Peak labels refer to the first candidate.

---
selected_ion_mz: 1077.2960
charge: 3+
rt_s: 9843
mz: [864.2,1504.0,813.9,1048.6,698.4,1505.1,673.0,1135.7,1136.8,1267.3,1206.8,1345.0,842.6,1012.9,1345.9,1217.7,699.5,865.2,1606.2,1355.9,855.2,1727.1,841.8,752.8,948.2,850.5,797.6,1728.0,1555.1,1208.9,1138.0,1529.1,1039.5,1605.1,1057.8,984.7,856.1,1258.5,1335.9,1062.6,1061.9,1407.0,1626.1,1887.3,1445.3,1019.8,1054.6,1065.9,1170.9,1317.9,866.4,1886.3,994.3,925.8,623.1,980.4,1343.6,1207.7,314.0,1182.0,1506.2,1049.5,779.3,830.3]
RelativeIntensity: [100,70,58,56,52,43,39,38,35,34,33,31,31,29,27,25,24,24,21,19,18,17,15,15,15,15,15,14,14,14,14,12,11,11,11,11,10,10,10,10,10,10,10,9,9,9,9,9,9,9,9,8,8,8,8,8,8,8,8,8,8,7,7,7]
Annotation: b11++ at 673.0 | y6+ at 698.4 | y6+ isotope at 699.5 | y15++ at 752.8 | y7+ at 797.6 | b14++ at 813.9 | b15-H2O++ at 855.2 | b15++ at 864.2 | b17++ at 948.2 | b18++ at 1012.9 | b19++ at 1048.6 | y11+ at 1135.7 | y25++ at 1170.9 | b22++ at 1182.0 | y12+ at 1206.8 | y12+ isotope at 1207.7 | y13-H2O+ at 1317.9 | y13+ at 1335.9 | b11+ at 1345.0 | b11+ isotope at 1345.9 | y14+ at 1407.0 | y15+ at 1504.0 | y15+ isotope at 1505.1 | b13+ at 1555.1 | y16+ at 1605.1 | b14+ at 1626.1 | b15+ at 1727.1 | b15+ isotope at 1728.0 | y19+ at 1886.3 | y19+ isotope at 1887.3
Peptide candidates:
1. [+229.1629]-IFFRPAGAALAPLATPAEAGPLAVPLELAR [0.90]
Chemical formula: C149[13C]4H246N37[15N]O38
Calculated mass: 3228.8590 Da
Precursor error: +2.2 ppm
Protein match: Nitroreductase family protein (PAPYR_36, A0ABQ8UZ55)
Protein positions: 247-276
Protein's organism: Paratrimastix pyriformis
Residues whose order the peaks leave open: I1-P5, A6-A11, P12-L13, G20-L22, P25-R30

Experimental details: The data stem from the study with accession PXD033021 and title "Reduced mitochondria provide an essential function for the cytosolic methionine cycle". This sample is of Paratrimastix pyriformis origin. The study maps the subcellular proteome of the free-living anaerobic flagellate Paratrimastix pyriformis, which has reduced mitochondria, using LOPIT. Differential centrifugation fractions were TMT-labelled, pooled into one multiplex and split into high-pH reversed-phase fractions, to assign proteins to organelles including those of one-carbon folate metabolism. The sample: material: cells; tmt channels: differential centrifugation subcellular fractions (LOPIT). Peptides were generated by digestion with trypsin. The fragmentation method was CID, and the measurements were made on Orbitrap Fusion. MS2 resolution: low (0.5 m/z tolerance).